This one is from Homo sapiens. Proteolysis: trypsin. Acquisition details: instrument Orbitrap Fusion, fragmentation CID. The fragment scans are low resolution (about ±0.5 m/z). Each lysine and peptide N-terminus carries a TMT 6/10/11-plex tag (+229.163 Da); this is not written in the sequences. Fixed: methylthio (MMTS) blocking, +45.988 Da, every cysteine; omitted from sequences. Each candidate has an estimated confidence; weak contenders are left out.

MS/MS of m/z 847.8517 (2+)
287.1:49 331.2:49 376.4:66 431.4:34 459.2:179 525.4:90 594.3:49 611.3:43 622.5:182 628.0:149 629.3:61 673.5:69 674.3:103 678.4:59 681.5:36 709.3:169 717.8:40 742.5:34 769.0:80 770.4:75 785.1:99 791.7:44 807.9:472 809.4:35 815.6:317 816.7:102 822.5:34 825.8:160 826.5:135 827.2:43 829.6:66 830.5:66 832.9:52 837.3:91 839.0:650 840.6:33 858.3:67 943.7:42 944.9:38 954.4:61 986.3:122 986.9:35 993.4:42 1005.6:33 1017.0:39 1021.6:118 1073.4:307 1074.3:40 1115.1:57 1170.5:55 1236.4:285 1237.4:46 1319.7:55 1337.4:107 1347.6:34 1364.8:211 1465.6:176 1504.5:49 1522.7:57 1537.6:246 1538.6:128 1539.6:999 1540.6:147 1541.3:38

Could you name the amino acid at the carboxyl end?
Lysine, written K.

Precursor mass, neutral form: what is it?
First m/z − 1.00728, then × 2: 1693.689 Da.

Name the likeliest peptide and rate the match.
TQYSCYCCK
Chance of being right: 0.99

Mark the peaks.
y1 +K	376.4
y2 +C	525.4
y3 +C	674.3
y4 +Y	837.3
y5 +C	986.3
y6 +S	1073.4
y7 +Y	1236.4
b1 +T	331.2
b2 +Q	459.2
b3 +Y	622.5
b4 +S	709.3
b5 +C	858.3
b6 +Y	1021.6
b7 +C	1170.5
y8-NH3	1347.6
b5-H2O	840.6
a2	431.4
a3	594.3
a6	993.4
parent-H2O²⁺	839.0
y6 M+1	1074.3
y7 M+1	1237.4